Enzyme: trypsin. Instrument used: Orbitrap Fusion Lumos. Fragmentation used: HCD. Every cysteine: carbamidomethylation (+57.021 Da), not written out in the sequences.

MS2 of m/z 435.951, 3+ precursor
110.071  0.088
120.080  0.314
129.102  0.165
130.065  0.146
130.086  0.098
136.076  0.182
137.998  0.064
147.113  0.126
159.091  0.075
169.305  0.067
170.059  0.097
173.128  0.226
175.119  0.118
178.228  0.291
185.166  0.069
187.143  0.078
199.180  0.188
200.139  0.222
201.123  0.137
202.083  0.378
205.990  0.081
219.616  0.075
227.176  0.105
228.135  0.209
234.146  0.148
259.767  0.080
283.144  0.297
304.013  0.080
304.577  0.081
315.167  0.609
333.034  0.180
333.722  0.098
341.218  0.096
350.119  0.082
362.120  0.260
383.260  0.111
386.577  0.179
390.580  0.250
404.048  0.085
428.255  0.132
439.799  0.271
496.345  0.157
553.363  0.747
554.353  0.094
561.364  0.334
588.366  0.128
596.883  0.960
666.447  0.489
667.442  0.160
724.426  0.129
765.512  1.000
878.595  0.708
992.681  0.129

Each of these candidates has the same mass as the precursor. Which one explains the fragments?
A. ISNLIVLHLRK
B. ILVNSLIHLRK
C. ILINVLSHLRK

A. Matched b and y ions stand at 13 for A, 6 for B and 5 for C.

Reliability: 0.99
Peak labels: 765.512 y6, 596.883 y10++, 553.363 y4, 878.595 y7, 315.167 b3, 666.447 y5, 202.083 SN internal, 439.799 y7++, 173.128 a2, 200.139 y3-NH3++, 228.135 NL internal, 199.180 LI-CO internal, 129.102 y1-H2O, 496.345 y8++, 201.123 b2, 428.255 b4, 588.366 y10-NH3++, 147.113 y1, 383.260 y6++, 227.176 LI internal, 130.086 y1-NH3, 333.722 y5++, 341.218 NLI internal, 110.071 H immonium